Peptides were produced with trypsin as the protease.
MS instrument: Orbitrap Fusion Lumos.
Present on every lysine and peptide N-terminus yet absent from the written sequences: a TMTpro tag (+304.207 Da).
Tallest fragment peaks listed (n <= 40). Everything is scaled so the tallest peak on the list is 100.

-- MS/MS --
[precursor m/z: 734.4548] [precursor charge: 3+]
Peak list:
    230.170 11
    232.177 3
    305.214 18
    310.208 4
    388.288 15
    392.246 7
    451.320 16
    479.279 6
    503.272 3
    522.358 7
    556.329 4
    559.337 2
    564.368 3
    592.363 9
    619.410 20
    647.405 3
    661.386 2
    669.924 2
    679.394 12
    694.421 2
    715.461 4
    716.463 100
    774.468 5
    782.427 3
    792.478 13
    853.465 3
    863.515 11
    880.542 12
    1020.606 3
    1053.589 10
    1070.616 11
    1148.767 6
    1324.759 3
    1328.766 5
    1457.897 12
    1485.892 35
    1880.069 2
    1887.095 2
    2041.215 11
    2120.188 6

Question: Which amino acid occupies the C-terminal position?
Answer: Lysine, symbol K.

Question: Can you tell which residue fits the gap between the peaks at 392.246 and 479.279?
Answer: The gap amounts to 87.033; the matching residue is serine (S) at residue mass 87.032.

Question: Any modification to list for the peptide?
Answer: Yes, it is modified: oxidation to kynurenine on W7.

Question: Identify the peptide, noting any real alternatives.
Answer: SSISLAW[Trp->Kynurenin]KPPAK (fairly high)

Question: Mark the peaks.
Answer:
305.214: tag ion
310.208: y3++
392.246: b1
451.320: y1
479.279: b2
522.358: y2
564.368: a3
592.363: b3
619.410: y3
661.386: b4-H2O
669.924: y6++
679.394: b4
694.421: internal AW[Trp->Kynurenin]K
716.463: y4
774.468: b5-H2O
792.478: b5
863.515: b6
1053.589: b7
1148.767: y5
1457.897: a8
1485.892: b8

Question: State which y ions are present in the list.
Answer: y1, y2, y3, y4, y5 and y6.